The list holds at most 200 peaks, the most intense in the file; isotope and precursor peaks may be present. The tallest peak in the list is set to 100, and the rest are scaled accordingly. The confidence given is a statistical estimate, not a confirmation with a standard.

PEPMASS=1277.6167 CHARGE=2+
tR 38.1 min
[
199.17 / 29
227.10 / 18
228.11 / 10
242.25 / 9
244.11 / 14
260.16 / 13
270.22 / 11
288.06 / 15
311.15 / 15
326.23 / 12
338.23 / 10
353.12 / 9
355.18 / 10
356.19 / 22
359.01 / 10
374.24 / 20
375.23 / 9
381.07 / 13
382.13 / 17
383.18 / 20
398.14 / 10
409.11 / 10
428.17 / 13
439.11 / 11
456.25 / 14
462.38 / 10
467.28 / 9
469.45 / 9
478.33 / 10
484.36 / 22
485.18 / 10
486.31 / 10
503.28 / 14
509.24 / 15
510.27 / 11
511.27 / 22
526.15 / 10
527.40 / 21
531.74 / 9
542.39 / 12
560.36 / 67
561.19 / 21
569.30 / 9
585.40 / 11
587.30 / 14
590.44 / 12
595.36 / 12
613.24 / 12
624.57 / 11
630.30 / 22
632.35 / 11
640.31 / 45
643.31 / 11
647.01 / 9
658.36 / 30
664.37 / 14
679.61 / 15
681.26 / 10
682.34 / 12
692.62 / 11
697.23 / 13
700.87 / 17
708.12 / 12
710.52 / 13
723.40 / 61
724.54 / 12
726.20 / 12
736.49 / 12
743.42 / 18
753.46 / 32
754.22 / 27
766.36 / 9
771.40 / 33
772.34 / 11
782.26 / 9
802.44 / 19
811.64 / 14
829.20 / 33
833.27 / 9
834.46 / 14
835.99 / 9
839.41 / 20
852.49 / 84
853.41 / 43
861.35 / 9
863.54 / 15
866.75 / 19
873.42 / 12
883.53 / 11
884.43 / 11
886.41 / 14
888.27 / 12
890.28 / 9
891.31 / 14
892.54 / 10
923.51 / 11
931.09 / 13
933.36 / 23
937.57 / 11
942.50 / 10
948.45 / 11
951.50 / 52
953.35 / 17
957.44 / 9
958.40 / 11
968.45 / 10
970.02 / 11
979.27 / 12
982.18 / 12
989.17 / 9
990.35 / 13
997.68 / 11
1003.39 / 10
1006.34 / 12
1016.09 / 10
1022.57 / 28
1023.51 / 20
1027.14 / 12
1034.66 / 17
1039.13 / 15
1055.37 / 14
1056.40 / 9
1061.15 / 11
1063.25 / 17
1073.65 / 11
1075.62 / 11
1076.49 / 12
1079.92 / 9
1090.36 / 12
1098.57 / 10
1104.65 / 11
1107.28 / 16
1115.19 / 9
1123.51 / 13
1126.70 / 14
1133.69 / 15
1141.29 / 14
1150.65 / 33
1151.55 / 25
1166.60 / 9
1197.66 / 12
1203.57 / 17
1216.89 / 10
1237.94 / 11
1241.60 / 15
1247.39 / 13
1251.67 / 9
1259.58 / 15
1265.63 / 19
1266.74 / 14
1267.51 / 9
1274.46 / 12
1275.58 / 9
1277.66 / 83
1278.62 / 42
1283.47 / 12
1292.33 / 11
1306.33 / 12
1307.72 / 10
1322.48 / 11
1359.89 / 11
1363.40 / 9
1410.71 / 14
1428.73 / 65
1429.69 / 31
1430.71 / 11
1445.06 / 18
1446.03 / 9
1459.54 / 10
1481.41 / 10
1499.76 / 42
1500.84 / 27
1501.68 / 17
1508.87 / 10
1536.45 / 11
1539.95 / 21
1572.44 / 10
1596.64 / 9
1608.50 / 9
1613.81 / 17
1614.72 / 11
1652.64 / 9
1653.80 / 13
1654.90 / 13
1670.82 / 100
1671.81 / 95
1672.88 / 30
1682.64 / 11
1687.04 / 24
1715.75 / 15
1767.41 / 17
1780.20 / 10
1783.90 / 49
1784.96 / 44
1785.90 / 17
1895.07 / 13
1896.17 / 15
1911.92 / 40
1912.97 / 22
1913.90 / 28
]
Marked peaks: y2 +LK = 260.16; y3 +N = 374.24; y4 +E = 503.28; y5 +G = 560.36; y6 +Y = 723.40; y7 +E = 852.49; y8 +V = 951.50; y9 +A = 1022.57; y10 +Q = 1150.65; y11 +D = 1265.63; y12 +Y = 1428.73; y13 +A = 1499.76; y14 +N = 1613.81; y15 +G = 1670.82; y16 +L = 1783.90; y18 +GA = 1911.92; b3 +LIE = 356.19; b6 +GTE = 643.31; b8 +GA = 771.40; b12 = 1126.70; y2-H2O = 242.25; y5-H2O = 542.39; y7-H2O = 834.46; y12-H2O = 1410.71; y15-NH3 = 1653.80; b3-H2O = 338.23; b7-H2O = 682.34; b8-H2O = 753.46; b10-H2O = 923.51; a2 = 199.17; a8 = 743.42; a5 or y4-NH3 = 486.31; y5 M+1 = 561.19; y6 M+1 = 724.54; b8 M+1 = 772.34; y7 M+1 = 853.41; y9 M+1 = 1023.51; y10 M+1 = 1151.55; y11 M+1 = 1266.74; y12 M+1 = 1429.69; y13 M+1 = 1500.84; y14 M+1 = 1614.72; y15-NH3 M+1 = 1654.90; y15 M+1 = 1671.81; y16 M+1 = 1784.96; y18 M+1 = 1912.97
Best candidate: LIEGTEGALGNAYDQAVEYGENLK - 0.99
Monoisotopic mass: 2553.2235 Da
Precursor error: -1.8 ppm
Explained intensity: 39%
Backbone bonds with an ion: 17 of 23
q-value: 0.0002
Observed mass: 2553.219 Da
Order taken from the database: L1-E3, G4-E6, G7-A8, L23-K24

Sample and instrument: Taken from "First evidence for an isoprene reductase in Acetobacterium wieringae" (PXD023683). Recorded for this sample: organism: enrichment culture (Acetobacterium wieringae and Comamonas sp.); material: cells; medium: H2/bicarbonate minimal medium; treatment: no isoprene; time: 10 days. Protease for the digest: trypsin. Tandem mass spectra were obtained on Orbitrap Fusion Lumos by means of HCD fragmentation. Fragments were measured at unit resolution, so match them within 0.5 m/z.